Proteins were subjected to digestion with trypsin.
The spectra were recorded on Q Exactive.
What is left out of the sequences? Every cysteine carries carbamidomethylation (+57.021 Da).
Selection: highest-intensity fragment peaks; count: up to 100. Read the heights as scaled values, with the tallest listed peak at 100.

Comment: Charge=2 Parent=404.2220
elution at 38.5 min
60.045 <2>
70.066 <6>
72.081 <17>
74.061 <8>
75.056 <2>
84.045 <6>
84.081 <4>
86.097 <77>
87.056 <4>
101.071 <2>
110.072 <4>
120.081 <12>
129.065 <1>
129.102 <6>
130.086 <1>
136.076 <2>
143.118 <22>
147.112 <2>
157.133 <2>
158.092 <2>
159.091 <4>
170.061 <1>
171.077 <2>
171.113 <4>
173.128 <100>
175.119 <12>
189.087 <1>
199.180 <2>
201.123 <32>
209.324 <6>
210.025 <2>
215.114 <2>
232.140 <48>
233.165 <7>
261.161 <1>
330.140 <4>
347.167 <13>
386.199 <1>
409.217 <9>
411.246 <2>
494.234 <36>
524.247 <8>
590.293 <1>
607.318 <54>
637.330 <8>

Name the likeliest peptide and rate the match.
1. SLLFDGR	near certain, 99%

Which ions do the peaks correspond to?
a1: 60.045
imm L/I: 86.097
imm F: 120.081
y1-NH3: 158.092
a2: 173.128
y1: 175.119
b2: 201.123
y2-NH3: 215.114
y2: 232.140
internal-LF-CO: 233.165
internal-LF: 261.161
y3-NH3: 330.140
y3: 347.167
y4: 494.234
y5-NH3: 590.293
y5: 607.318

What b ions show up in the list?
b2.

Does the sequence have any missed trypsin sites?
No.

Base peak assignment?
Ion a2 is the peak at m/z 173.128: the first 2 residues (SL), charge 1+, minus CO.